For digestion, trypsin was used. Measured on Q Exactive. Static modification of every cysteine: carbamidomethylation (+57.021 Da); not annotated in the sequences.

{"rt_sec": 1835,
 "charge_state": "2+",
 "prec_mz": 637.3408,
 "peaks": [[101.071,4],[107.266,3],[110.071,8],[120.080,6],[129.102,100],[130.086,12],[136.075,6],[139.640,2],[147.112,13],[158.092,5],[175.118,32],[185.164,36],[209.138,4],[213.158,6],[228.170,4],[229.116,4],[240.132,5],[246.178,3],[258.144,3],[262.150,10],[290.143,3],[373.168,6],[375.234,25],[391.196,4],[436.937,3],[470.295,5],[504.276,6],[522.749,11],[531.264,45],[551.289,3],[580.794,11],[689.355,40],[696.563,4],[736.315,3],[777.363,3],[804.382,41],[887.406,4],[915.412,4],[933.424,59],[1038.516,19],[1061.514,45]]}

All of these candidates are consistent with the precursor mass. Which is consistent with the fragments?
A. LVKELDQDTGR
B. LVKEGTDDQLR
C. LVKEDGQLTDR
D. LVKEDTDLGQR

C fits best.

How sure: near certain, 99%
Ion assignments: 101.071 (immonium Q), 158.092 (y1-NH3), 175.118 (y1), 185.164 (a2), 213.158 (b2), 228.170 (int(VK)), 240.132 (int(KE-H2O)), 258.144 (int(KE)), 290.143 (y2), 373.168 (int(KED)), 391.196 (y3), 470.295 (b4), 504.276 (y4), 522.749 (y9-NH3²⁺), 531.264 (y9²⁺), 580.794 (y10²⁺), 689.355 (y6), 804.382 (y7), 915.412 (y8-H2O), 933.424 (y8), 1061.514 (y9)